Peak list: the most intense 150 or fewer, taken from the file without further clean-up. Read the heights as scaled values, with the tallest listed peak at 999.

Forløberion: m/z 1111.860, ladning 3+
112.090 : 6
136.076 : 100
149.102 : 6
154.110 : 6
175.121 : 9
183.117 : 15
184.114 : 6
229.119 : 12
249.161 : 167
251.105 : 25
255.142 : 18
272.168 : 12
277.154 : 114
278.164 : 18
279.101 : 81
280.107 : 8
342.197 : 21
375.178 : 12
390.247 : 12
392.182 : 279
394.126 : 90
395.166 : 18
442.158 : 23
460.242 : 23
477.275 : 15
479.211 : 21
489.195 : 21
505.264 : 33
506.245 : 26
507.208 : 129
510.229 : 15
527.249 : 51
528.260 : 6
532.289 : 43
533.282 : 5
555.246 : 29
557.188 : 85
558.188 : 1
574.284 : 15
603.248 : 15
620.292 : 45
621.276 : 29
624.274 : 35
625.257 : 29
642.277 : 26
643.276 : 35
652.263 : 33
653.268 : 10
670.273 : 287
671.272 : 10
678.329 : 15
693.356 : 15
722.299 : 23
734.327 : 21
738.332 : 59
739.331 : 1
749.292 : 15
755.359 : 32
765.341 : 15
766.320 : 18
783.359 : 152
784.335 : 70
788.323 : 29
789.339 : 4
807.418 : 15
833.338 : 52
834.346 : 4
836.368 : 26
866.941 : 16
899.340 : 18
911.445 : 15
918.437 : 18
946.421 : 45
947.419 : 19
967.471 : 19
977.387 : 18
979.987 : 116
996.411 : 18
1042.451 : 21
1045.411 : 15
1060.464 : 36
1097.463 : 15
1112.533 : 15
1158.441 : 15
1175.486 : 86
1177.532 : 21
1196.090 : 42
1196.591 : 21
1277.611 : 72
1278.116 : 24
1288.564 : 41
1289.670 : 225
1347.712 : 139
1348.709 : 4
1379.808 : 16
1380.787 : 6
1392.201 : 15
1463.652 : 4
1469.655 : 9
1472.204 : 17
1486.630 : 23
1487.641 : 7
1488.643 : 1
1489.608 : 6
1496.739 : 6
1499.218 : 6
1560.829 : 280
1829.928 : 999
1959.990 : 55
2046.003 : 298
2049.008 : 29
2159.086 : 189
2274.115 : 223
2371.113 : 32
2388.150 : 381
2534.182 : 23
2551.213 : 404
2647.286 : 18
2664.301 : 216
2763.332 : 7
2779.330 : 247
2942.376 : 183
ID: IYDYDLYNDISEPGDGRPILGGSQYPYPR, almost certain
Chemical formula: C151H217N37O49
Calculated mass: 3332.5626 Da
Matched intensity: 78%
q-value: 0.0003
Stretches of unproven order: I1-Y2, G14-D15, G16-R17, I19-G21, G22-Y25, P26-Y27
Explained peaks: 1829.928 (y17), 2551.213 (y23), 2388.150 (y22), 2046.003 (y19), 670.273 (b5), 1560.829 (y14), 392.182 (b3), 2779.330 (y25), 2274.115 (y21), 2664.301 (y24), 2159.086 (y20), 2942.376 (y26), 249.161 (a2), 783.359 (b6), 1347.712 (y12), 507.208 (DYDL internal), 979.987 (y18++), 277.154 (b2), 136.076 (imm Y), 394.126 (DYD internal), 1175.486 (b9), 557.188 (YDYD internal), 527.249 (a4), 946.421 (b7), 532.289 (y4), 1288.564 (b10), 1060.464 (b8), 652.263 (b5-H2O), 755.359 (a6), 2371.113 (y22-NH3), 555.246 (b4), 642.277 (a5), 442.158 (YDY internal), 1486.630 (b12-H2O), 2534.182 (y23-NH3), 1042.451 (b18++), 947.419 (b7 isotope), 967.471 (y8), 255.142 (y2-NH3), 2647.286 (y24-NH3), 866.941 (y16++), 678.329 (y5-NH3), 765.341 (b6-H2O), 229.119 (DL internal), 272.168 (y2), 653.268 (b5-H2O isotope), 671.272 (b5 isotope), 175.121 (y1), 1487.641 (b12-H2O isotope), 1348.709 (y12 isotope), 1488.643 (b12-H2O 2nd isotope), 558.188 (YDYD internal isotope)

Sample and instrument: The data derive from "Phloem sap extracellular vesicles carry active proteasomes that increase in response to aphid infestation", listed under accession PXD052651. Sample organism: Cucumis melo var. momordica. Experimental condition: material: phloem sap extracellular vesicles. Cleaved with trypsin. Run on TripleTOF 5600.